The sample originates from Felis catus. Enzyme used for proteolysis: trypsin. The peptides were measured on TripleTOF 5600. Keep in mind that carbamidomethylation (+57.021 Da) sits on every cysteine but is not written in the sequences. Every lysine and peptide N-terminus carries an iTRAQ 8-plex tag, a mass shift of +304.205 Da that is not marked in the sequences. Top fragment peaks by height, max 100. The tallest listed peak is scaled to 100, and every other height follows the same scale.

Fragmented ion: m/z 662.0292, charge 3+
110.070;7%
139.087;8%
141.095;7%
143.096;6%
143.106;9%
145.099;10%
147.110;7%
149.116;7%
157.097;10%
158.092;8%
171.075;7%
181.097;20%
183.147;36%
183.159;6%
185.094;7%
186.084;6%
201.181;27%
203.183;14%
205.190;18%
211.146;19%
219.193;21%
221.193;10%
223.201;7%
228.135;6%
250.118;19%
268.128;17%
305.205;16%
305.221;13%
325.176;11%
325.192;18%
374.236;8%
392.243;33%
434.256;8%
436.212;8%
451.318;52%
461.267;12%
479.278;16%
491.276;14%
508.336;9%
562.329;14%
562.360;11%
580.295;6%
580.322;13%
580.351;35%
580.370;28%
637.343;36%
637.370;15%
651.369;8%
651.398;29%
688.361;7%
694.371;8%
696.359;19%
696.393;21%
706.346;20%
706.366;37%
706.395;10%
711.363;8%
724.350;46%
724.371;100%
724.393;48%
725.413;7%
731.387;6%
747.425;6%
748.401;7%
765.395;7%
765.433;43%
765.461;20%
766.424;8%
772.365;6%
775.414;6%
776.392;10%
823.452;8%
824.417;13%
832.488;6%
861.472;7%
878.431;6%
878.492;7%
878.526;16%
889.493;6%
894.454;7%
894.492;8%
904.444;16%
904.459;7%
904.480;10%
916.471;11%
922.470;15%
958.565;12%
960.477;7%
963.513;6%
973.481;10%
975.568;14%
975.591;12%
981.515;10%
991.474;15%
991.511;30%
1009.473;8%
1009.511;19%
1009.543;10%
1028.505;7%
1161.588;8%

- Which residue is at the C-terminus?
  Lysine, symbol K.

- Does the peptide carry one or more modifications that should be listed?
  No reportable modification.

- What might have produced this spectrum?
    SSTGSPTSPLNAEK - 99%

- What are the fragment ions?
  392.243 [b1] | 451.318 [y1] | 461.267 [b2-H2O] | 479.278 [b2] | 562.360 [y2-H2O] | 580.322 [b3] | 580.370 [y2] | 637.343 [b4] | 651.398 [y3] | 694.371 [y11-NH3++] | 706.366 [b5-H2O] | 724.371 [b5] | 747.425 [y4-H2O] | 748.401 [y4-NH3] | 765.433 [y4] | 878.526 [y5] | 904.459 [b7-H2O] | 922.470 [b7] | 958.565 [y6-NH3] | 975.568 [y6] | 981.515 [a8] | 991.511 [b8-H2O] | 1009.511 [b8]

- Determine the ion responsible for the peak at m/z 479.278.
  The ion observed at m/z 479.278 is b2. It represents the first 2 residues (SS), charge 1+.

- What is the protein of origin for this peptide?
  Myosin light chain kinase, smooth muscle (MYLK, A0ABI7XV90), residues 1924 to 1937.

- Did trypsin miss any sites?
  No, none.

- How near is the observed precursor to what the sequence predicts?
  Calc. m/z 662.0317, error -3.8 ppm.